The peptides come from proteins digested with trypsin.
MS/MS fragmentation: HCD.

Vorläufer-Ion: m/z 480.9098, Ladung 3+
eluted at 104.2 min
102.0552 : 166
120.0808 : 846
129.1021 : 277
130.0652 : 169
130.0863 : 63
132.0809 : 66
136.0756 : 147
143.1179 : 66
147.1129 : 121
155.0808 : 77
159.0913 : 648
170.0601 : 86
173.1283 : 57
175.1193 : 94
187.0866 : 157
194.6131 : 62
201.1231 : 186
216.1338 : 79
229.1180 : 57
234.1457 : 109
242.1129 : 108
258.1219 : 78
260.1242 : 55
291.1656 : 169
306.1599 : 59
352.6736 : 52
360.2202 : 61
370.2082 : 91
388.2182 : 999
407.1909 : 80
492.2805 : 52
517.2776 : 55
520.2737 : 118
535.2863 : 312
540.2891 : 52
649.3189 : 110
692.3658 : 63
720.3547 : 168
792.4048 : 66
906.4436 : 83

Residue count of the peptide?
It has 12 residues.

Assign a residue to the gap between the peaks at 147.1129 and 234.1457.
The gap comes to 87.0328. The residue that fits is serine (S), residue mass 87.0320.

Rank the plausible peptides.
{"KYDLEAWFPGSK": 0.99}

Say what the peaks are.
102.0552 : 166 [imm(E)]
120.0808 : 846 [imm(F)]
129.1021 : 277 [y(1)-H2O]
130.0652 : 169 [?]
130.0863 : 63 [y(1)-NH3]
132.0809 : 66 [?]
136.0756 : 147 [imm(Y)]
143.1179 : 66 [?]
147.1129 : 121 [y(1)]
155.0808 : 77 [int PG]
159.0913 : 648 [imm(W)]
170.0601 : 86 [?]
173.1283 : 57 [?]
175.1193 : 94 [?]
187.0866 : 157 [?]
194.6131 : 62 [y(4)^2]
201.1231 : 186 [int DL-CO]
216.1338 : 79 [y(2)-H2O]
229.1180 : 57 [int DL]
234.1457 : 109 [y(2)]
242.1129 : 108 [int PGS]
258.1219 : 78 [int AW]
260.1242 : 55 [?]
291.1656 : 169 [y(3)]
306.1599 : 59 [?]
352.6736 : 52 [y(6)-NH3^2]
360.2202 : 61 [?]
370.2082 : 91 [y(4)-H2O]
388.2182 : 999 [y(4)]
407.1909 : 80 [b(3)]
492.2805 : 52 [a(4)]
517.2776 : 55 [y(5)-H2O]
520.2737 : 118 [b(4)]
535.2863 : 312 [y(5)]
540.2891 : 52 [?]
649.3189 : 110 [b(5)]
692.3658 : 63 [?]
720.3547 : 168 [b(6)]
792.4048 : 66 [y(7)]
906.4436 : 83 [b(7)]